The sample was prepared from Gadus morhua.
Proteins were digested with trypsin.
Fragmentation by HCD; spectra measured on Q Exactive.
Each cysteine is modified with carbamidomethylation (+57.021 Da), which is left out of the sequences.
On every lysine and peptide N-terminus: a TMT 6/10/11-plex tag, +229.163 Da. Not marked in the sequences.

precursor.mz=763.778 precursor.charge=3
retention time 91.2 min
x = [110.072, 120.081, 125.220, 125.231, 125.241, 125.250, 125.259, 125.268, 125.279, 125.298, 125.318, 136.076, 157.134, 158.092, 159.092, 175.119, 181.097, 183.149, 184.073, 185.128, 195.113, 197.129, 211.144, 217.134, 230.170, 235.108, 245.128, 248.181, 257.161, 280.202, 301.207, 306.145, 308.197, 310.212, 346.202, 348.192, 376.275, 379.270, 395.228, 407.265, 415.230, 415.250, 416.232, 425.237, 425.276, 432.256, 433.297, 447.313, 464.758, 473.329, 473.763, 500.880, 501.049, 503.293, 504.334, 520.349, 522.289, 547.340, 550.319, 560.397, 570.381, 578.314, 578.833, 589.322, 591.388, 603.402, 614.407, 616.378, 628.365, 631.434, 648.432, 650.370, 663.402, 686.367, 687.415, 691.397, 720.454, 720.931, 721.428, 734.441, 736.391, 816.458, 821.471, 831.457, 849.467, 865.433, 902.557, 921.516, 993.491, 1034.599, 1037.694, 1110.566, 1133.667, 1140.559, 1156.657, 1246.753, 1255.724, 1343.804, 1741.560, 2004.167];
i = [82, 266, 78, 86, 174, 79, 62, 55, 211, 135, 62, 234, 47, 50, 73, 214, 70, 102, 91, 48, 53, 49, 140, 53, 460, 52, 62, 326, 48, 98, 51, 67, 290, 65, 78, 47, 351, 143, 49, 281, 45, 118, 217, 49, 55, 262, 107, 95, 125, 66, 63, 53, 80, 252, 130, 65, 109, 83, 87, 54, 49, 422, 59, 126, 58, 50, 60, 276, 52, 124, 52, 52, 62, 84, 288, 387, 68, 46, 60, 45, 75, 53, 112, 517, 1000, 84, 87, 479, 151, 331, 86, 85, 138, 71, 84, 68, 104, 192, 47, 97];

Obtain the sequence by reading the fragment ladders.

Converting the precursor at m/z 763.778 (3+) to neutral mass gives 2288.312 Da.

y ions in order from the C-terminus, measured from water plus a proton (19.018):
y1 175.119: +156.101 = R
y? 432.256: +257.137 = a gap that could be R + T
y? 503.293: +71.037 = A
y? 616.378: +113.085 = L/I
y? 687.415: +71.037 = A
y? 921.516: +234.101 = a gap that could be A + Y, or F + S, or H + P
y? 1034.599: +113.083 = L/I
y? 1133.667: +99.068 = V
y? 1246.753: +113.086 = L/I
y? 1343.804: +97.051 = P
End of the y ladder to MH+: 945.52 = an open gap

In the b series, reading runs from the N-terminus and begins at a proton (1.007):
b1 301.207: +300.200 = A with the terminal +229.16
b2 415.250: +114.043 = N
b3 578.314: +163.064 = Y
b4 691.397: +113.083 = L/I
b6 849.467: +158.070 = a gap that could be A + S, or G + T
b? 1156.657: +307.190 = an open gap
b? 1255.724: +99.067 = V

From b 849.467, y 1343.804 and the neutral mass: 97.06 = P

Putting the steps together: ANYL{158.070}PPLVL{234.101}ALA{257.137}R. This is not a full sequence. Read L as L or I.

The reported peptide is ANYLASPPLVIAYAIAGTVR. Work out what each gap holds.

AS weighs 158.069, for the gap of 158.070.
AY weighs 234.100, for the gap of 234.101.
GTV weighs 257.138, for the gap of 257.137.
Peptide mass: 2288.310 Da (calculated).

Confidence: 99%
Fragment assignments: 175.119 (y1), 432.256 (y4), 503.293 (y5), 616.378 (y6), 687.415 (y7), 921.516 (y9), 1034.599 (y10), 1133.667 (y11), 1246.753 (y12), 1343.804 (y13), 720.931 (y14²⁺), 301.207 (b1), 415.250 (b2), 578.314 (b3), 691.397 (b4), 849.467 (b6), 1156.657 (b9), 1255.724 (b10), 158.092 (y1-NH3), 257.161 (y2-NH3), 415.230 (y4-NH3), 663.402 (y13-H2O²⁺), 831.457 (b6-H2O), 550.319 (a3), 821.471 (a6), 157.134 (int. LA-CO), 183.149 (int. PL-CO), 185.128 (int. LA), 195.113 (int. PP), 211.144 (int. PL), 235.108 (int. AY), 306.145 (int. AYA), 308.197 (int. PPL), 310.212 (int. PLV), 348.192 (int. YLA), 395.228 (int. SPPL), 407.265 (int. PPLV), 520.349 (int. PPLVI), 591.388 (int. PPLVIA), 136.076 (imm(Y)), 230.170 (tag ion), 721.428 (y14²⁺ isotope)